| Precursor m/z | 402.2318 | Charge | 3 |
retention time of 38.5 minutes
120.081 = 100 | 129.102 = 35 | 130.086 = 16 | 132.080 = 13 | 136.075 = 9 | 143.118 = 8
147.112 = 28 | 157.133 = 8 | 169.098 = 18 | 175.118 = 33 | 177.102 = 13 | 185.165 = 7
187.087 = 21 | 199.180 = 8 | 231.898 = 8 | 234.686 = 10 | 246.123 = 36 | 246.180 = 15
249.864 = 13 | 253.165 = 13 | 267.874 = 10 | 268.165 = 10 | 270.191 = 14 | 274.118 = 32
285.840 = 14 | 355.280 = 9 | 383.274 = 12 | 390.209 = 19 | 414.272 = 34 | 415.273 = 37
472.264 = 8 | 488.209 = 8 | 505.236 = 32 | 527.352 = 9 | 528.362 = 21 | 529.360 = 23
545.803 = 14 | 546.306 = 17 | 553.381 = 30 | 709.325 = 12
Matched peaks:
y1	175.118
y3	390.209
y4	505.236
y6	709.325
b2	270.191
b3	383.274
b5	553.381
y4-17	488.209
b2-17	253.165
a3	355.280
imm. F	120.081
Proposed sequence: IRIIGFDNTR (prob. 0.99)
PTMs: none | Intensity explained: 36% | Cleavages seen: 7 of 9 | Measured neutral mass: 1203.674 Da | Specificity: one end was not made by the enzyme

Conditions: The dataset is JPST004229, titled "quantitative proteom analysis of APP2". Biological source: Arabidopsis thaliana. Cleaved with trypsin. How were the spectra acquired? On Orbitrap Exploris 480, using HCD.